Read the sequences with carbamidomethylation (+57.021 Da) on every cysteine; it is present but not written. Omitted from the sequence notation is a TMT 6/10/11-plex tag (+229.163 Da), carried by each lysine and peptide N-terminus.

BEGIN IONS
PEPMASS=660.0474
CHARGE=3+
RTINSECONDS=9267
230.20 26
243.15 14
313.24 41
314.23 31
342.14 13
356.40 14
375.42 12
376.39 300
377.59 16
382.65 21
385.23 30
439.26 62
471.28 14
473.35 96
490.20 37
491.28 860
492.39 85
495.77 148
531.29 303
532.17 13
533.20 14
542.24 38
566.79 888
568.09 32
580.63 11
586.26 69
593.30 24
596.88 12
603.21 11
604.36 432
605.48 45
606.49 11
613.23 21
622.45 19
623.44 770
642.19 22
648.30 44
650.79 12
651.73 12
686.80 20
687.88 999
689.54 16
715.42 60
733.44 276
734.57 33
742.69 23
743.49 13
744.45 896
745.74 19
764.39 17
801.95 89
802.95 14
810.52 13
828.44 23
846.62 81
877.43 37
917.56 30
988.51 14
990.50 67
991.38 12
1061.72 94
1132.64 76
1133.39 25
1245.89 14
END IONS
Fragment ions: {"376.39": "y1 +K", "491.28": "y2 +D", "604.36": "y3 +L", "733.44": "y4 +E", "846.62": "y5 +L", "917.56": "y6 +A", "877.43": "b5", "990.50": "b6 +L", "495.77": "b6(2+)", "1061.72": "b7 +A", "531.29": "b7(2+)", "1132.64": "b8 +A", "566.79": "b8(2+)", "623.44": "b9(2+) +L", "687.88": "b10(2+) +E", "744.45": "b11(2+) +L", "801.95": "b12(2+) +D", "473.35": "y2-H2O", "586.26": "y3-H2O", "715.42": "y4-H2O", "828.44": "y5-H2O", "490.20": "b2-H2O", "492.39": "y2 M+1", "605.48": "y3 M+1", "734.57": "y4 M+1", "991.38": "b6 M+1"}
Ranking:
1. DYQQLLAALELDK (confidence 99%)
Mods: only the fixed ones | Mass error: +0.8 ppm | Matched intensity: 90% | Bonds covered: 8 of 12 | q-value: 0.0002 | Source protein: Dynein heavy chain 2 (PAPYR_7518, A0ABQ8UCZ1) | Protein positions: 584-596 | Order not fixed by the main ion series: D1-L5

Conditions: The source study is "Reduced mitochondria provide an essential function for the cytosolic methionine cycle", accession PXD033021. Sample organism: Paratrimastix pyriformis. Sample conditions: material: cells; tmt channels: differential centrifugation subcellular fractions (LOPIT). Digest: trypsin. MS/MS on Orbitrap Fusion, fragmentation by CID. Fragments were measured at unit resolution, so match them within 0.5 m/z.